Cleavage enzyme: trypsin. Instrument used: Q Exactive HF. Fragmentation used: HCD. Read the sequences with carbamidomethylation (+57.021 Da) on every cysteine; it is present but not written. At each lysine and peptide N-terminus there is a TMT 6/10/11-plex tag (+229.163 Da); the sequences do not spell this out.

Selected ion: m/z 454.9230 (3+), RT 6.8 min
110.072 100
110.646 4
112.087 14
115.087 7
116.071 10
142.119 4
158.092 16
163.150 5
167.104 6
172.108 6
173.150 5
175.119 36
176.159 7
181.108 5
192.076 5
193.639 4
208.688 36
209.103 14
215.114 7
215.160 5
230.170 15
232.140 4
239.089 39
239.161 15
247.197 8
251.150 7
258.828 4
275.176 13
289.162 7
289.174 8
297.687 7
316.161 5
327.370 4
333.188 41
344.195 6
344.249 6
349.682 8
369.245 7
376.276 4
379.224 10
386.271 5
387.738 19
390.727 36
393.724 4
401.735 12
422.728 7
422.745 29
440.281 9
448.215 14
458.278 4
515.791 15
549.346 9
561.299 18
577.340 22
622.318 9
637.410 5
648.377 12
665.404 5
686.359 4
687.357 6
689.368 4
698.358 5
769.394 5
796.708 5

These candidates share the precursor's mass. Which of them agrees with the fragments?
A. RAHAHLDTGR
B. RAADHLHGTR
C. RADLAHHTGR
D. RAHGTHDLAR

RAHAHLDTGR, labeled A.

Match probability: 99%
Fragment ions:
  175.119 y1
  232.140 y2
  333.188 y3
  448.215 y4
  561.299 y5
  698.358 y6
  349.682 y6 2+
  769.394 y7
  386.271 b1
  193.639 b1 2+
  297.687 b3 2+
  665.404 b4
  401.735 b5 2+
  458.278 b6 2+
  515.791 b7 2+
  158.092 y1-NH3
  215.114 y2-NH3
  316.161 y3-NH3
  440.281 b2-NH3
  577.340 b3-NH3
  289.174 b3-NH3 2+
  648.377 b4-NH3
  637.410 a4
  181.108 int AH-CO
  209.103 int AH
  251.150 int HL
  110.072 Imm-H
  112.087 Imm-R-NH3
  230.170 cleaved tag